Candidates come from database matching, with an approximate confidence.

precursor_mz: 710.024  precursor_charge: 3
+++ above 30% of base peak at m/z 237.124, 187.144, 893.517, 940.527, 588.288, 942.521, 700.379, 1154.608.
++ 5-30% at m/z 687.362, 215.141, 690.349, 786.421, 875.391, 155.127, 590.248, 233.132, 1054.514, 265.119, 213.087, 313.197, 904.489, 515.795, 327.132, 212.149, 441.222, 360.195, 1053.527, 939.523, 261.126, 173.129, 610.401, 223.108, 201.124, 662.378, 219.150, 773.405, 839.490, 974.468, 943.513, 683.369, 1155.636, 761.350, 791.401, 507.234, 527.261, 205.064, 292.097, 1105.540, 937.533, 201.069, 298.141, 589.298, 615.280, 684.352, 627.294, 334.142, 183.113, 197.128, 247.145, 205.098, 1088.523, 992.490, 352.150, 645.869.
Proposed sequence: GM(+15.99)SLNLEPDNVGVVVFGNDK(+8.01)
Probability: 0.99
PTMs: oxidation on M2 and a heavy SILAC label on K20; Elemental formula: C85[13C]6H146N22[15N]2O32S; Monoisotopic mass: 2127.0398 Da; Protein: ATP synthase F(1) complex subunit alpha, mitochondrial (ATP5F1A, P25705); Taxon: Homo sapiens
Interpreted peaks: 155.127 = y1, 441.222 = y4, 588.288 = y5, 687.362 = y6, 786.421 = y7, 942.521 = y9, 1155.636 = y11, 684.352 = y13 2+, 205.064 = b2, 292.097 = b3, 761.350 = b7, 615.280 = b6-NH3

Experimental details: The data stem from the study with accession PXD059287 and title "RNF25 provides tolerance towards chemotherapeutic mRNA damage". This sample is of Homo sapiens origin. Sample conditions: strain: HAP1; material: cells; dose: 5 µM; time: 4 hours; extract: diGly (ubiquitin remnant) peptide enrichment. Digestion protease: trypsin. Note that the data were acquired on Q Exactive Plus with HCD fragmentation.